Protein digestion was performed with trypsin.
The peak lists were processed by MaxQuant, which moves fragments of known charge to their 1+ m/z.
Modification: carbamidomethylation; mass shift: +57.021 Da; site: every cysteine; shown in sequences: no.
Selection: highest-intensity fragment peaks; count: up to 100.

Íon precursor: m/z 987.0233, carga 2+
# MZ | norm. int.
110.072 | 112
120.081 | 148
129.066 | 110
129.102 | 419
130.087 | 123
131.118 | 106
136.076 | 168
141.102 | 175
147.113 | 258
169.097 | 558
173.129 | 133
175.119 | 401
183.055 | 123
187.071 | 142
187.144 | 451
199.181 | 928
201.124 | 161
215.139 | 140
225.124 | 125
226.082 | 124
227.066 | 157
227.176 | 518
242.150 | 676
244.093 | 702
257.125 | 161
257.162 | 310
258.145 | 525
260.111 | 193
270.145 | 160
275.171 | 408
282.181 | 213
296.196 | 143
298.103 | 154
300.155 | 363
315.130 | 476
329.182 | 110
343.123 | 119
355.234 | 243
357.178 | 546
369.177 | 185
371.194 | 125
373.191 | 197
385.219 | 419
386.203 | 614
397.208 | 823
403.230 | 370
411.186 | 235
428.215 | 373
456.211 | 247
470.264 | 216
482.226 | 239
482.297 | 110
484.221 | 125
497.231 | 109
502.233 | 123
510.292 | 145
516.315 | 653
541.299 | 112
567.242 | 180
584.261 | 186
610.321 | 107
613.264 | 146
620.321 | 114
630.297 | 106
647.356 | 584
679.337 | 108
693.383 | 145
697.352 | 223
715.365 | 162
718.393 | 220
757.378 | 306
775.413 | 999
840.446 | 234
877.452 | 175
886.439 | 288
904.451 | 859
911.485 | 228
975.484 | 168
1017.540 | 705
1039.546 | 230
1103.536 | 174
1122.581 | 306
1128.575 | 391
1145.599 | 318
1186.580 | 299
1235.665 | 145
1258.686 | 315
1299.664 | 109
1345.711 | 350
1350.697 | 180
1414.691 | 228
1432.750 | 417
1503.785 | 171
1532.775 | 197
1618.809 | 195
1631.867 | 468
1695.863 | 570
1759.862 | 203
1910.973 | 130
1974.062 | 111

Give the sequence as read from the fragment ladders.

In neutral form, the 2+ precursor at m/z 987.0233 has a mass of 1972.032 Da.

With water plus a proton (19.018) as the starting point, the y ladder from the C-terminus reads:
y1 147.113: +128.095 = K
y2 275.171: +128.058 = Q
y3 403.230: +128.059 = Q
y4 516.315: +113.085 = L/I
y5 647.356: +131.041 = M
y6 718.393: +71.037 = A
y7 775.413: +57.020 = G
y8 904.451: +129.038 = E
y9 1017.540: +113.089 = L/I
y10 1145.599: +128.059 = Q
y11 1258.686: +113.087 = L/I
y12 1345.711: +87.025 = S
y13 1432.750: +87.039 = S
y14 1503.785: +71.035 = A
y15 1618.809: +115.024 = D
Last y ion to whole peptide (MH+): 354.23 = a gap, left open

Starting from a proton (1.007), the b series reads from the N-terminus:
b2 227.176: +226.169 = a mass that would fit L/I + L/I
b3 355.234: +128.058 = Q
b4 470.264: +115.030 = D
b5 541.299: +71.035 = A
b7 715.365: +174.066 = a mass that would fit S + S

So far the sequence reads [gap 226.169]QDASSLQLEGAMLQQK, with masses in place of the unread parts. Leu and Ile weigh the same, so both are written L.

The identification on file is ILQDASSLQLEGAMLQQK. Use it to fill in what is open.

The gap of 226.169 is IL, calculated 226.168.
The whole peptide comes to 1972.030 Da, against 1972.032 measured.

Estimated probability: 0.99
What each peak is:
mz,ion
147.113,y1
275.171,y2
403.230,y3
516.315,y4
647.356,y5
718.393,y6
775.413,y7
904.451,y8
1017.540,y9
1145.599,y10
1258.686,y11
1345.711,y12
1432.750,y13
1503.785,y14
1618.809,y15
227.176,b2
355.234,b3
470.264,b4
541.299,b5
715.365,b7
129.102,y1-H2O
130.087,y1-NH3
257.162,y2-H2O
258.145,y2-NH3
385.219,y3-H2O
386.203,y3-NH3
886.439,y8-H2O
1128.575,y10-NH3
610.321,b6-H2O
697.352,b7-H2O
199.181,a2
300.155,internal-LEG
315.130,internal-QDA
329.182,internal-SLQ
357.178,internal-LQD
371.194,internal-QLE
373.191,internal-MLQ
428.215,internal-LQDA